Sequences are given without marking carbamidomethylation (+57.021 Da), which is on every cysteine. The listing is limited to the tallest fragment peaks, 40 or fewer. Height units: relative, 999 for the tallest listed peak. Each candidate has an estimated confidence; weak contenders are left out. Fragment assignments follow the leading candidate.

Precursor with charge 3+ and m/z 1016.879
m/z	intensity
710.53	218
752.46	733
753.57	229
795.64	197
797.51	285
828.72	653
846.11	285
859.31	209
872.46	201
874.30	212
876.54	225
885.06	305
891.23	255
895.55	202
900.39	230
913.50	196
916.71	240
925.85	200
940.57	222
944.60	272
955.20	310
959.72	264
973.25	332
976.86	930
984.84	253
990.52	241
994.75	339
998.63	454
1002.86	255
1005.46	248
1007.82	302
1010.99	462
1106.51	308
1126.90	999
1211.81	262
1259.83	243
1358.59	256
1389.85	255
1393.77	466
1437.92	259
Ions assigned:
mz,ion
944.60,y8
828.72,y14(2+)
1126.90,y20(2+)
1211.81,y22(2+) +GI
797.51,b7
1106.51,b10 +PVI
1393.77,b13 +TGE
1358.59,b24(2+)
1437.92,b26(2+) +AS
876.54,b8-18
1010.99,precursor-18(3+)
Peptide call: IRDNQGIPVITGEPIVVFREQPQEASR, probability 90%
Mods: none
Molecular formula: C133H218N40O42
Calculated mass: 3047.6152 Da
Share of listed intensity explained: 34%
Cleavages seen: 7 of 26
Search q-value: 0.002
Neutral mass: 3047.615 Da
Stretches of unproven order: I1-Q5, G6-I7, P8-I10, T11-E13, P14-R19, E20-E24, A25-S26

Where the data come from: Recorded for this sample: run type: fraction series; organism: Candidatus Nanohaloarchaeum antarcticus with Halorubrum lacusprofundi (enrichment co-culture); material: cells (whole cell protein extract); extract: SDS-PAGE gel slice, in-gel trypsin digest; fraction: gel slice 95-175 kDa. The protease used was trypsin. Data were collected on Orbitrap Fusion Lumos. Low-resolution MS/MS; allow 0.5 m/z on fragment masses.